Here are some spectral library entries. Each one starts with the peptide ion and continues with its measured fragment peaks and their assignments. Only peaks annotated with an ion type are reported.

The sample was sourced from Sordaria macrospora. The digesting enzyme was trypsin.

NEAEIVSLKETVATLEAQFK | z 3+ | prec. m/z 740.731
187.144;8 "internal-TL-CO"
200.104;5 "internal-AQ"
201.087;15 "internal-EA"
215.139;9 "internal-TL"
216.098;53 "a2"
226.082;36 "b2-H2O"
227.065;6 "b2-NH3"
243.134;11 "internal-EI"
244.092;100 "b2"
294.180;32 "y2"
297.119;6 "b3-H2O"
298.103;15 "b3-NH3"
314.171;19 "internal-AEI"
315.130;43 "b3"
404.229;5 "y3-H2O"
405.213;11 "y3-NH3"
422.241;13 "y3"
427.147;8 "b4-NH3"
444.172;43 "b4"
458.260;9 "internal-SLKE"
493.277;43 "y4"
557.256;11 "b5"
604.303;5 "y5-H2O"
622.318;55 "y5"
656.322;5 "b6"
735.400;44 "y6"
836.450;67 "y7"
838.430;7 "b8-H2O"
907.488;93 "y8"
989.042;5 "y18++"
1006.560;28 "y9"
1107.602;39 "y10"
1214.622;7 "b11"
1218.623;6 "y11-H2O"
1236.646;63 "y11"
1364.746;32 "y12"
1477.824;6 "y13"
1906.035;16 "y17"
ID confidence: high

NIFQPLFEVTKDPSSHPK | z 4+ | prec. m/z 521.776
183.113;13 "internal-VT-H2O"
183.149;16 "internal-PL-CO"
200.139;81 "a2"
201.125;5 "internal-VT"
211.144;11 "internal-PL"
226.155;7 "y2-H2O"
228.134;35 "b2"
230.149;9 "internal-TK"
244.166;41 "y2"
249.123;13 "internal-FE-CO"
259.108;9 "internal-FE-H2O"
276.134;22 "internal-FQ"
277.116;23 "internal-FE"
345.176;2 "internal-TKD"
358.215;3 "internal-PLF"
375.202;12 "b3"
409.181;10 "internal-PSSH"
444.247;4 "internal-VTKD"
468.258;3 "y4"
487.256;11 "internal-PLFE"
503.262;30 "b4"
555.286;13 "y5"
586.325;3 "internal-PLFEV"
600.317;10 "b5"
634.325;5 "y6-H2O"
652.342;100 "y6"
713.398;5 "b6"
767.369;31 "y7"
895.463;19 "y8"
996.511;39 "y9"
1095.583;33 "y10"
1206.613;7 "y11-H2O"
1224.620;21 "y11"
1371.690;55 "y12"
1484.770;7 "y13"
1581.825;55 "y14"
1692.858;5 "y15-NH3"
ID confidence: high

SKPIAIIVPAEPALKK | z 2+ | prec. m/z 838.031
129.102;33 "y1-H2O"
147.113;3 "y1"
169.097;3 "internal-PA"
183.149;22 "internal-PI-CO"
185.129;2 "internal-IA"
198.124;4 "b2-H2O"
211.144;17 "internal-PI"
216.134;11 "b2"
227.175;1 "internal-II"
242.185;4 "internal-LK"
275.207;4 "y2"
282.181;47 "internal-PIA"
298.138;5 "internal-PAE"
298.211;6 "internal-IAI"
388.292;1 "y3"
395.265;41 "internal-PIAI"
397.281;4 "internal-AIIV"
398.279;2 "a4"
409.243;3 "b4-NH3"
410.278;8 "internal-KPIA"
426.270;3 "b4"
469.310;1 "a5"
480.282;5 "b5-NH3"
497.305;7 "b5"
508.350;23 "internal-PIAII"
556.382;33 "y5"
579.312;9 "internal-PAEPAL"
593.371;2 "b6-NH3"
607.419;14 "internal-PIAIIV"
610.391;12 "b6"
723.476;7 "b7"
730.468;3 "y14++"
822.541;13 "b8"
835.500;2 "y8-H2O"
853.513;100 "y8"
952.585;50 "y9"
1065.670;56 "y10"
1119.664;4 "b11"
1178.751;23 "y11"
1179.754;28 "y11 13C"
1249.788;29 "y12"
1250.792;32 "y12 13C"
1362.867;1 "y13"
1459.931;2 "y14"
ID confidence: high

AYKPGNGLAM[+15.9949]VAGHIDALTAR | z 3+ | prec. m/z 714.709
175.119;17 "y1"
207.112;46 "a2"
235.107;9 "b2"
269.123;9 "internal-PGN"
292.165;33 "internal-YK"
326.147;14 "internal-PGNG"
347.204;9 "y3"
363.201;5 "b3"
439.232;14 "internal-PGNGL"
510.268;10 "internal-PGNGLA"
531.326;63 "y5"
636.672;9 "y19+++"
646.352;60 "y6"
759.437;48 "y7"
858.463;61 "y18-CH4SO++"
881.960;22 "y18-NH3++"
890.466;83 "y18++"
896.495;55 "y8"
953.515;100 "y9"
1024.554;98 "y10"
1123.624;42 "y11"
1206.658;30 "y12-CH4SO"
1270.665;10 "y12"
1271.659;13 "y12 13C"
1277.692;32 "y13-CH4SO"
1341.690;34 "y13"
1447.807;6 "y15-CH4SO"
1625.833;5 "y16"
1890.963;20 "y19-NH3"
ID confidence: high